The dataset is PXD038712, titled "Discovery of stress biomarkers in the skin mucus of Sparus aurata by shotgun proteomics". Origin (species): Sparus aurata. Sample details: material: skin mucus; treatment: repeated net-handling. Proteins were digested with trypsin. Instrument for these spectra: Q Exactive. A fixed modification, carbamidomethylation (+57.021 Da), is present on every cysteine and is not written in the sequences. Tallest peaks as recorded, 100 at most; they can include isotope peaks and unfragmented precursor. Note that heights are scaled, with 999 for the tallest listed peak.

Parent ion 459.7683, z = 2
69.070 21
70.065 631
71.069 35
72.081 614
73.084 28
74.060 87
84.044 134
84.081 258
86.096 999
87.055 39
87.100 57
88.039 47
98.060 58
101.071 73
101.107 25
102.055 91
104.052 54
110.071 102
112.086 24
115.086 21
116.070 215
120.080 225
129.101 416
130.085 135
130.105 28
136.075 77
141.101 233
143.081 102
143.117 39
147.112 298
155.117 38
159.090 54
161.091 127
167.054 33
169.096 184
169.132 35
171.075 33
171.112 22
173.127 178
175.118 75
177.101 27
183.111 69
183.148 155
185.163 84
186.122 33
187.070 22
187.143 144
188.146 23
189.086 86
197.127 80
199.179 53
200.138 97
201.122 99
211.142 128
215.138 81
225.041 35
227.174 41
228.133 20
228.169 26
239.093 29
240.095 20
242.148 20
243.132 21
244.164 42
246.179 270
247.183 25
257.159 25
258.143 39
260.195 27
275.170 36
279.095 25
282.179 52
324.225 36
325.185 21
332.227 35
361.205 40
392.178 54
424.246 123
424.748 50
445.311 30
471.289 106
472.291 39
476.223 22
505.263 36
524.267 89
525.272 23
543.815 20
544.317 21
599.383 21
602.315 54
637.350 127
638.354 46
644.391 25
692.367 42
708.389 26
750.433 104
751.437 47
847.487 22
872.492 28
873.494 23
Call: APLIYDVK 0.99
Formula: C44H71N9O12; Intensity explained: 62%
Peak labels:
- immonium P, 70.065
- immonium P 13C, 71.069
- immonium V, 72.081
- immonium V 13C, 73.084
- immonium K-NH3, 84.081
- immonium L/I, 86.096
- immonium L/I 13C, 87.100
- immonium D, 88.039
- immonium K, 101.107
- y1-H2O, 129.101
- y1-NH3, 130.085
- y1-H2O 13C, 130.105
- immonium Y, 136.075
- a2, 141.101
- y1, 147.112
- b2, 169.096
- internal-PL-CO, 183.148
- internal-LI-CO, 199.179
- internal-PL, 211.142
- internal-LI, 227.174
- y2-H2O, 228.169
- y2, 246.179
- y2 13C, 247.183
- internal-YD, 279.095
- b3, 282.179
- internal-PLI, 324.225
- y3, 361.205
- internal-IYD, 392.178
- y7++, 424.246
- y7++ 13C, 424.748
- internal-LIYD, 505.263
- y4, 524.267
- y4 13C, 525.272
- internal-PLIYD, 602.315
- y5, 637.350
- y5 13C, 638.354
- y6, 750.433
- y6 13C, 751.437
- y7, 847.487